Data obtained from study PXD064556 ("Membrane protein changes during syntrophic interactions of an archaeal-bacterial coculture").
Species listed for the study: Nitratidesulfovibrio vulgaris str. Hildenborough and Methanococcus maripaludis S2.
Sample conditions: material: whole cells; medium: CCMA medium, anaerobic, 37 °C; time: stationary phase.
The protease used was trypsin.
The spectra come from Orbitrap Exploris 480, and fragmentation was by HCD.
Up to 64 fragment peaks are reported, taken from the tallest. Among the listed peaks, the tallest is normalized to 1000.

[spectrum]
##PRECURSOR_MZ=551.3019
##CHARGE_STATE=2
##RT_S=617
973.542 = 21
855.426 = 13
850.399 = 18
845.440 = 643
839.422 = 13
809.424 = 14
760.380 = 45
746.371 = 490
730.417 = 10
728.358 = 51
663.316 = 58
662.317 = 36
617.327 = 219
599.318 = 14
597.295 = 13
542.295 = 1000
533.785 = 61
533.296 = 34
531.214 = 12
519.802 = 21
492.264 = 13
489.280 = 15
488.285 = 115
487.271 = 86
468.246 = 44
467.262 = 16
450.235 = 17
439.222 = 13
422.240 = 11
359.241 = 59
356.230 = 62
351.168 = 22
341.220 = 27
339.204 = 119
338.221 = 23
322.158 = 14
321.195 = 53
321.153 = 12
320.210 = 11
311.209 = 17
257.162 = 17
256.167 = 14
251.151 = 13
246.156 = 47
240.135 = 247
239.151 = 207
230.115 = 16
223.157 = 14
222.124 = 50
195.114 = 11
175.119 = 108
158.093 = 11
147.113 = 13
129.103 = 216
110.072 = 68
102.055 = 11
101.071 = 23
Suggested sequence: QKVEEELAR [confident]
PTMs: none; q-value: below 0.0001; Precursor neutral mass: 1100.589 Da; Residues whose order the peaks leave open: none
Fragment matches: a1 at 101.07 | Imm-E at 102.06 | y1-NH3 at 158.09 | y1 at 175.12 | b2-H2O at 239.15 | b2-NH3 at 240.14 | y2 at 246.16 | b2 at 257.16 | b3-H2O at 338.22 | b3-NH3 at 339.20 | b3 at 356.23 | y3 at 359.24 | b4-H2O at 467.26 | b4-NH3 at 468.25 | y8 2+ at 487.27 | y4 at 488.29 | parent-H2O 2+ at 542.30 | b5-NH3 at 597.30 | y5-H2O at 599.32 | y5 at 617.33 | y6-H2O at 728.36 | y6 at 746.37 | b7-NH3 at 839.42 | y7 at 845.44 | y8 at 973.54